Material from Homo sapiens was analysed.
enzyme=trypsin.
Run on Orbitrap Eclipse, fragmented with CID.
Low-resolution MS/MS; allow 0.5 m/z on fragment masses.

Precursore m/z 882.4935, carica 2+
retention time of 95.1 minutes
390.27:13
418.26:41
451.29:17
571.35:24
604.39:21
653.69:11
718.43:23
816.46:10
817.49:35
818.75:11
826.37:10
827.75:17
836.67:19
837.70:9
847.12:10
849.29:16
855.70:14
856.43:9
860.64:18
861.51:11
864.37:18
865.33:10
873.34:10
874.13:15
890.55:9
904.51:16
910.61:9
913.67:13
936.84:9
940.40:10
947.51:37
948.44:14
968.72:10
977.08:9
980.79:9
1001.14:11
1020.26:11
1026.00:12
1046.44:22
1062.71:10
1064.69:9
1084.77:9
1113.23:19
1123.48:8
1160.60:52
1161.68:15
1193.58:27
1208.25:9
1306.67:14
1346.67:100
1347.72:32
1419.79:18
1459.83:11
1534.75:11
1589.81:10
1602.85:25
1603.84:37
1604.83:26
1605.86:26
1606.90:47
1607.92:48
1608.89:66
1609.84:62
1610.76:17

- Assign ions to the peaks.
  y5 = 571.35, y8 = 947.51, y10 = 1160.60, y11 = 1346.67, b1 = 418.26, b2 = 604.39, b3 = 718.43, b4 = 817.49, b5 = 904.51, b6 = 1064.69, b7 = 1193.58, b8 = 1306.67, b9 = 1419.79, b11 = 1589.81, b10-NH3 = 1459.83, a1 = 390.27, y9 or b6-H2O = 1046.44, p-H2O^2+ = 873.34, y8 isotope = 948.44, y10 isotope = 1161.68, y11 isotope = 1347.72

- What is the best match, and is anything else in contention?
  - [TMTpro]-LWNVSC[Carbamidomethyl]ELLGIR: almost certain, 99%

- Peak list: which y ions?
  y5, y8, y10 and y11.

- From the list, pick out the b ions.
  b1, b2, b3, b4, b5, b6, b7, b8, b9 and b11.